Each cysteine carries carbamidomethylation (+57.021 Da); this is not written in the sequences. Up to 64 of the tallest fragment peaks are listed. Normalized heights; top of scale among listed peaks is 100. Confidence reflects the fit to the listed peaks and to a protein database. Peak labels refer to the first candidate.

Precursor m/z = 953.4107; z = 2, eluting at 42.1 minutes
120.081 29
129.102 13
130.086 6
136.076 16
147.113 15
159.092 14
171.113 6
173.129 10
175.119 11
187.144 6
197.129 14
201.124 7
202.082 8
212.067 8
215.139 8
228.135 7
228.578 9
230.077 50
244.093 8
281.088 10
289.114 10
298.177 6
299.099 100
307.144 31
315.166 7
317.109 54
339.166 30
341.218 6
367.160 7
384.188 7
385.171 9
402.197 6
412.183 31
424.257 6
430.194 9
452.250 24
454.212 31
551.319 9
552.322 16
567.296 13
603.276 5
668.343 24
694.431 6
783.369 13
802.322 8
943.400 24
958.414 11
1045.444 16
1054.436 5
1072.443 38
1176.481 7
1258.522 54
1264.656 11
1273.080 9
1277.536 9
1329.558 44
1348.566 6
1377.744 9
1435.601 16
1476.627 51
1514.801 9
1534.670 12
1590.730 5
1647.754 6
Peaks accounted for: 299.099: b3-H2O | 1258.522: y9 | 317.109: b3 | 1476.627: y11 | 230.077: b2 | 1329.558: y10 | 1072.443: y8 | 307.144: y2 | 412.183: b4-H2O | 454.212: y3 | 120.081: imm F | 943.400: y7 | 668.343: y5 | 147.113: y1 | 159.092: imm W | 197.129: int. TL-H2O | 129.102: y1-H2O | 567.296: y4 | 783.369: y6 | 289.114: a3 | 173.129: int. SI-CO | 430.194: b4 | 212.067: b2-H2O | 202.082: a2 | 215.139: int. TL | 201.124: int. SI | 315.166: int. NSI | 130.086: y1-NH3 | 402.197: a4 | 187.144: int. TL-CO | 1054.436: y8-H2O
Ranked matches:
1. DNSIFAWECDTLFCK 0.99
Monoisotopic mass: 1904.8073 Da
Bond coverage: 13 of 14
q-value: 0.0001
Protein: TBC1 domain family member 31 (TBC1D31, Q96DN5)
Taxon: Homo sapiens
Observed mass: 1904.807 Da
Order not fixed by the main ion series: D1-N2

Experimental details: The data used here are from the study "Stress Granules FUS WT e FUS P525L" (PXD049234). The origin of the sample is Homo sapiens. Sample conditions: material: stress granule immunoprecipitate; genotype: FUS wild type; treatment: anti-GFP pull-down (GFP-G3BP1); stress: sodium arsenite 0.5 mM. Digestion enzyme: trypsin. Instrument and fragmentation method: Orbitrap Exploris 480, HCD.